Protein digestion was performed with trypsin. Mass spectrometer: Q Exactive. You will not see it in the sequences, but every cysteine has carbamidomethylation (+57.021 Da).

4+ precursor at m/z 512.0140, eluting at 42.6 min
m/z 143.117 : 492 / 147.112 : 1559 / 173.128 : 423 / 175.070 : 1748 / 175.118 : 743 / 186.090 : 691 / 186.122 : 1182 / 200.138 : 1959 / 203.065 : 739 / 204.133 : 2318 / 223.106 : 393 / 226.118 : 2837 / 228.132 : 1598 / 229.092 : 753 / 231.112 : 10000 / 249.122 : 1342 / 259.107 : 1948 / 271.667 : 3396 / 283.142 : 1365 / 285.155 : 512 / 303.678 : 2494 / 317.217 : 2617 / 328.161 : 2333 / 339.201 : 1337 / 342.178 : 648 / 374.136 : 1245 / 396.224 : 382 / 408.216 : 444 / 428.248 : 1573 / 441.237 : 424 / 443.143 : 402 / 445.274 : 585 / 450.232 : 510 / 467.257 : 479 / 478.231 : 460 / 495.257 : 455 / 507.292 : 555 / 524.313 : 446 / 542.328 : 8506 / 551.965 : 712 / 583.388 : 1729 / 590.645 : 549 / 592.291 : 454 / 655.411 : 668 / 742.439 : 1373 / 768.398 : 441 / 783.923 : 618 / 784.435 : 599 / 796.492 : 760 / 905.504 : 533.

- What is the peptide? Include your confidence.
  EFDSGSGKGKFYSLPQLGK [99%]

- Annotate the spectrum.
  y1 (147.112); internal DS-CO (175.070); y2-H2O (186.122); internal DS (203.065); y2 (204.133); internal PQ (226.118); a2 (249.122); b2-H2O (259.107); y5++ (271.667); y3 (317.217); internal LPQ (339.201); b3-H2O (374.136); internal PQLG (396.224); y4-NH3 (428.248); y4 (445.274); y5 (542.328); y16+++ (551.965); y6 (655.411); y7 (742.439); y15++ (783.923); y8 (905.504)

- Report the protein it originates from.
  Aconitate hydratase (acnA, A0A1B4PYV0, Burkholderia cepacia), residues 11 to 29 (shared; other genes: 4).

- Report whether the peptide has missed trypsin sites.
  2, after K8 and K10.